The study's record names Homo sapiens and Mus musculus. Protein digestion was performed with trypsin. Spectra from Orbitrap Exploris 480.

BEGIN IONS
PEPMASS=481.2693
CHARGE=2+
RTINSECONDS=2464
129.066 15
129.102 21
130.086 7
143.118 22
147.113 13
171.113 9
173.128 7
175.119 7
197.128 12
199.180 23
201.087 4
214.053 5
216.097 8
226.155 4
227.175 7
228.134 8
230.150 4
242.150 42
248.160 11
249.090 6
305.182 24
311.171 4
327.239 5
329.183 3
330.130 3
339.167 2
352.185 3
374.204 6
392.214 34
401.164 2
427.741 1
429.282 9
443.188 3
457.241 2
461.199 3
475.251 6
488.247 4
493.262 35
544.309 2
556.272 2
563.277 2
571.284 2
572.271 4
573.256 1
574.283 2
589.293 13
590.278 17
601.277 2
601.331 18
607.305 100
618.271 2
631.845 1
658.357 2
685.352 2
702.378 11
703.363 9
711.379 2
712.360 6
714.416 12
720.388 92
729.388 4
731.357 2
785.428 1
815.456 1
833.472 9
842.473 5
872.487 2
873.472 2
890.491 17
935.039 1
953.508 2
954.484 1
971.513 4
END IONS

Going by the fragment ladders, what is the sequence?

The precursor ion at m/z 481.2693 carries charge 2+, so its neutral mass is 960.524 Da.

y series, reading in from the C-terminus, initial value water plus a proton (19.018):
y1 147.113: +128.095 = K
y2 248.160: +101.047 = T
y3 305.182: +57.022 = G
y4 392.214: +87.032 = S
y5 493.262: +101.048 = T
y6 607.305: +114.043 = N
y7 720.388: +113.083 = L/I
y8 833.472: +113.084 = L/I
y9 890.491: +57.019 = G
What remains between the final y ion and the whole peptide (MH+)? 71.04 = A

Series: b; read from: N-terminus; start: a proton (1.007):
b? 129.066: +128.059 = a gap consistent with Q, or A + G
b? 242.150: +113.084 = L/I

The match is AGLLNTSGTK (calculated mass 960.524 Da). Telling L from I takes more than these masses.

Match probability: 99%
Peak identities:
129.07 → b2+
129.10 → y1-H2O+
130.09 → y1-NH3+
143.12 → internal GL-CO
147.11 → y1+
171.11 → internal GL
199.18 → internal LL-CO
216.10 → internal NT
227.18 → internal LL
228.13 → internal LN
230.15 → y2-H2O+
242.15 → b3+
248.16 → y2+
305.18 → y3+
311.17 → internal LNT-H2O
329.18 → internal LNT
352.19 → y7-NH3++
374.20 → y4-H2O+
392.21 → y4+
475.25 → y5-H2O+
493.26 → y5+
589.29 → y6-H2O+
590.28 → y6-NH3+
607.31 → y6+
702.38 → y7-H2O+
703.36 → y7-NH3+
720.39 → y7+
815.46 → y8-H2O+
833.47 → y8+
872.49 → y9-H2O+
873.47 → y9-NH3+
890.49 → y9+
Likely co-fragmented peptide: LSAAEEIQGDGPKK, charge 3, m/z 481.59; its peaks: y4+ 429.28, y5+ 544.31, y6+ 601.33, y7+ 729.39, y8+ 842.47, y9+ 971.51